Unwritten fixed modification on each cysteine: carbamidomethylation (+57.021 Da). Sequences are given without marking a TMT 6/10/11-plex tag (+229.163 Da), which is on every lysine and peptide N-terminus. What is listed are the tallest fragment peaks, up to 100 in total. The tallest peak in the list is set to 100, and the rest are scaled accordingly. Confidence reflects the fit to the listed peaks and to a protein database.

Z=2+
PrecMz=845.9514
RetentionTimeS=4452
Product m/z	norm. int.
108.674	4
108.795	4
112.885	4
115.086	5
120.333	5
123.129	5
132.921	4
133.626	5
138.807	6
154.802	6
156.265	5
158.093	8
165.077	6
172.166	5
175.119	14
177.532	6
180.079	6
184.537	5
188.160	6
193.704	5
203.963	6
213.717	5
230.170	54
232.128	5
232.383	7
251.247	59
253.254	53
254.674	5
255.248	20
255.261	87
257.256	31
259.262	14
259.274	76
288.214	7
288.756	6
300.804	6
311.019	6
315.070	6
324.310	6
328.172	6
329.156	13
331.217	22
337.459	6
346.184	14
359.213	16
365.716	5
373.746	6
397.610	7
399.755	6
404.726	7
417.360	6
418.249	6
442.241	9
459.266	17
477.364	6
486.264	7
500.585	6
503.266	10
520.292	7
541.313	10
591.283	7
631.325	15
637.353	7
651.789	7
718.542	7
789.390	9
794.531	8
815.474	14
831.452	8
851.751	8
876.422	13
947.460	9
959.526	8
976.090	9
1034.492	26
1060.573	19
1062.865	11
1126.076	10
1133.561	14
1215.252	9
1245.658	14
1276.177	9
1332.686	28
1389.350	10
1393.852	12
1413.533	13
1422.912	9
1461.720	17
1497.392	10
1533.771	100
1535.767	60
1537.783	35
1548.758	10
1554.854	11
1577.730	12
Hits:
1) ESGQTGSASVVLGGGR: confident
Modifications: only the fixed ones; Formula: C66[13C]4H120N21[15N]O26; Bonds covered: 13 of 15; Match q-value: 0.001; From protein: Uncharacterized protein (MGAL_10B054671, A0A8B6E647); Position in protein: 726-741; Taxon: Mytilus galloprovincialis; Order taken from the database: none
Explained peaks: y1-NH3 (158.093), y1 (175.119), tag ion (230.170), y4-H2O (328.172), y4-NH3 (329.156), a1 (331.217), y4 (346.184), b1 (359.213), a2 (418.249), y5-NH3 (442.241), y5 (459.266), b3 (503.266), y6-NH3 (541.313), b4 (631.325), b6 (789.390), y9 (815.474), b7 (876.422), b8 (947.460), y11 (959.526), b9 (1034.492), y12 (1060.573), b10 (1133.561), y14 (1245.658), y15 (1332.686)

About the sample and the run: The analysed material came from Mytilus galloprovincialis. Conditions of this sample: run type: fraction series; material: hemocytes; tmt mix: 5 control and 5 Vibrio splendidus infected pools; fraction: high pH fraction 3. Cleavage enzyme: trypsin. Acquisition instrument: LTQ Orbitrap Elite.